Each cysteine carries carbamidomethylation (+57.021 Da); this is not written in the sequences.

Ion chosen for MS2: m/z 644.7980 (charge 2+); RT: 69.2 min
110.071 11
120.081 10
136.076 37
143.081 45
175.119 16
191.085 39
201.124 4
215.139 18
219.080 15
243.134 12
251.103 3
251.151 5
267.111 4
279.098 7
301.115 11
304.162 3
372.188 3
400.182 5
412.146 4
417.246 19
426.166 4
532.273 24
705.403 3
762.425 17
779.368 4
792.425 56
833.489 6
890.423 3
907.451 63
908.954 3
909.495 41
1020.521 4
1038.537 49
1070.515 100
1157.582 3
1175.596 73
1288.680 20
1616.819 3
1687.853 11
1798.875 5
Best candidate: SMYDFLDIER
ID confidence: almost certain
Precursor error: +0.7 ppm | Intensity explained: 56% | Precursor neutral mass: 1287.581 Da
Peak labels:
120.081,imm(F)
136.076,imm(Y)
175.119,y1
191.085,a2
215.139,internal-IE-CO
219.080,b2
243.134,internal-IE
251.103,internal-YD-CO
279.098,internal-YD
304.162,y2
417.246,y3
426.166,internal-YDF
532.273,y4
792.425,y6
890.423,y7-NH3
907.451,y7
1070.515,y8

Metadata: Cleaved with trypsin. The instrument in this experiment was Orbitrap Exploris 480.